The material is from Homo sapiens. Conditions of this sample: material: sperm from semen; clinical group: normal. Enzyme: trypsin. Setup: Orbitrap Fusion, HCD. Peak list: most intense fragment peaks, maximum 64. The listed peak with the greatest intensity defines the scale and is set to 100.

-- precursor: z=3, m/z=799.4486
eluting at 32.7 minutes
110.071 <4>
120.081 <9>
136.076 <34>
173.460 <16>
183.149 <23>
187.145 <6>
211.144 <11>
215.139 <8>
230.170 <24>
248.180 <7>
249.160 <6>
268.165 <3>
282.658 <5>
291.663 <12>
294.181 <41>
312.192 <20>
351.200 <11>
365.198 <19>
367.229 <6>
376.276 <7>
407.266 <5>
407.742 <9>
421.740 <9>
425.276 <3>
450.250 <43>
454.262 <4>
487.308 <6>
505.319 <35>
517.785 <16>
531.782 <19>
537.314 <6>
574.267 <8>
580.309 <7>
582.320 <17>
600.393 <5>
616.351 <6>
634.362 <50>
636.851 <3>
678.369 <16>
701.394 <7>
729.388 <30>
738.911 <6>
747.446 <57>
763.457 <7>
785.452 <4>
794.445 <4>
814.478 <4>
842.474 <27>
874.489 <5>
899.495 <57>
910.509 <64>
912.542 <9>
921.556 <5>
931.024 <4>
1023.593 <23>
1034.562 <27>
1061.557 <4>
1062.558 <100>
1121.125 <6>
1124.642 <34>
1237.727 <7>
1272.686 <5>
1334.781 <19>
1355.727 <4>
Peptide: (tmt)-HSQFIGYPITLYLEK(tmt)E 75%; alternatively (tmt)-HSQFLGYPITLYLEK(tmt)E 25%
These differ only by I and L, which have the same mass.
Measured neutral mass: 2395.324 Da
Peak assignments for the first candidate: immonium H at 110.071 | immonium F at 120.081 | immonium Y at 136.076 | int PI-CO at 183.149 | int IT-CO at 187.145 | int PI at 211.144 | int IT at 215.139 | tag ion at 230.170 | b3-H2O++ at 282.658 | b3++ at 291.663 | int PIT-H2O at 294.181 | int PIT at 312.192 | b4++ at 365.198 | b1 at 367.229 | b5++ at 421.740 | int PITL at 425.276 | b6++ at 450.250 | b2 at 454.262 | y2-H2O at 487.308 | y2 at 505.319 | b7++ at 531.782 | b8++ at 580.309 | b3 at 582.320 | int LEK(tmt) at 600.393 | y3-H2O at 616.351 | y3 at 634.362 | b9++ at 636.851 | b10-H2O++ at 678.369 | a4 at 701.394 | b4 at 729.388 | y4 at 747.446 | int YLEK(tmt) at 763.457 | a5 at 814.478 | b5 at 842.474 | b6 at 899.495 | y5 at 910.509 | y6 at 1023.593 | a7 at 1034.562 | b7 at 1062.558 | y7 at 1124.642 | y8 at 1237.727 | b9 at 1272.686 | y9 at 1334.781 | b10-H2O at 1355.727